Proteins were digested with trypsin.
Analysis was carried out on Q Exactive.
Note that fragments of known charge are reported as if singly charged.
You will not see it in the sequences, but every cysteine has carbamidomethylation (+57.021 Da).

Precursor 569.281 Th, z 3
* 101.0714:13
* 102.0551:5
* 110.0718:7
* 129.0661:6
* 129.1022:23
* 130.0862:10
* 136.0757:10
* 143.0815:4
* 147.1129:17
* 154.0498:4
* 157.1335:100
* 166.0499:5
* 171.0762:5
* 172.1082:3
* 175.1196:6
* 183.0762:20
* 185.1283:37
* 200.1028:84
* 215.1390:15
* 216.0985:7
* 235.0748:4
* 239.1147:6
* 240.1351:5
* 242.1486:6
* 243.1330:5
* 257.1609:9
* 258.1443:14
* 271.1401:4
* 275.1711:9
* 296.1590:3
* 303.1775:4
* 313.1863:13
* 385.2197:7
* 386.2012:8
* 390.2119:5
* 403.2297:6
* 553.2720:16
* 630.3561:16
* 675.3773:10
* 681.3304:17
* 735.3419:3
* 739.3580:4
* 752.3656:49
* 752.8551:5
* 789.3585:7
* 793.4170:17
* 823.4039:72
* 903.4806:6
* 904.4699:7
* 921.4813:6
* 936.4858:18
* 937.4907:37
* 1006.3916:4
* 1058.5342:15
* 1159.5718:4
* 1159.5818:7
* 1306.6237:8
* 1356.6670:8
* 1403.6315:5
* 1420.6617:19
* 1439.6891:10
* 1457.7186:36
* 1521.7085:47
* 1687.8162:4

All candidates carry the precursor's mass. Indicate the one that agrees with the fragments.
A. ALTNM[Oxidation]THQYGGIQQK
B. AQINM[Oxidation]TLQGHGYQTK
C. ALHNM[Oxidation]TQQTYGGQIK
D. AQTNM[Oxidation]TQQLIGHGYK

A
Counting the matched b and y ions gives 12 for A, 3 for B, 3 for C and 2 for D.

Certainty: 0.99
Explained peaks: 147.1129 = y1, 275.1711 = y2, 403.2297 = y3, 630.3561 = y6, 793.4170 = y7, 921.4813 = y8, 1058.5342 = y9, 1159.5818 = y10, 1306.6237 = y11, 1420.6617 = y12, 1521.7085 = y13, 185.1283 = b2, 129.1022 = y1-H2O, 130.0862 = y1-NH3, 257.1609 = y2-H2O, 258.1443 = y2-NH3, 385.2197 = y3-H2O, 386.2012 = y3-NH3, 1356.6670 = y12-CH4SO, 1403.6315 = y12-NH3, 1457.7186 = y13-CH4SO, 157.1335 = a2, 215.1390 = internal-LT, 216.0985 = internal-TN, 239.1147 = internal-TH, 242.1486 = internal-IQ, 101.0714 = Imm-Q, 110.0718 = Imm-H, 136.0757 = Imm-Y